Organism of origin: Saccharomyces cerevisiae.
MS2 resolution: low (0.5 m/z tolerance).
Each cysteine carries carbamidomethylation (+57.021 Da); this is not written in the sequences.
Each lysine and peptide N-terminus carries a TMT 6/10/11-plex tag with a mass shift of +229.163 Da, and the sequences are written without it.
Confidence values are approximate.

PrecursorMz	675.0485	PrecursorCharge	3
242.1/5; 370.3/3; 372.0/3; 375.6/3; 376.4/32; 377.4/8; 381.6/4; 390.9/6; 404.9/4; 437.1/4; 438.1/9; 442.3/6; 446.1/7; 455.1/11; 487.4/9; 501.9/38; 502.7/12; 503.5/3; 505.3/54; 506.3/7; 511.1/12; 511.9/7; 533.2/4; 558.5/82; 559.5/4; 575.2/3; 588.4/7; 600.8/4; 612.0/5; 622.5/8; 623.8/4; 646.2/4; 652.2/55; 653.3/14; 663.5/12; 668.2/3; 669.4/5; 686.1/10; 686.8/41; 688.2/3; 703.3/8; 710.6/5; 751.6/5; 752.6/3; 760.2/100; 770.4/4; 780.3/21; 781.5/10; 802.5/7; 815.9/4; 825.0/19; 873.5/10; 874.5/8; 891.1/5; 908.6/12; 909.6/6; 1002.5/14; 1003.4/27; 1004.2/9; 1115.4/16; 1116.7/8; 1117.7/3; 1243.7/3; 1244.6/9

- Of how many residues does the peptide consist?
  Peptide length = 13 residues.

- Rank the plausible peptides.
  VISCLAELQQFEK, 0.99

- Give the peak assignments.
  376.4 (y1); 377.4 (y1 iso1); 442.3 (b2); 455.1 (y5^2); 487.4 (y2-H2O); 501.9 (b7^2); 505.3 (y2); 506.3 (y2 iso1); 511.1 (y6^2 or b3-H2O); 558.5 (b8^2); 622.5 (b9^2); 652.2 (y3); 653.3 (y3 iso1); 686.8 (b10^2); 760.2 (b11^2); 780.3 (y4); 781.5 (y4 iso1); 802.5 (b5); 873.5 (b6); 908.6 (y5); 909.6 (y5 iso1); 1002.5 (b7); 1115.4 (b8); 1243.7 (b9)

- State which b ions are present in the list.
  b2, b5, b6, b7, b8, b9, b10 and b11.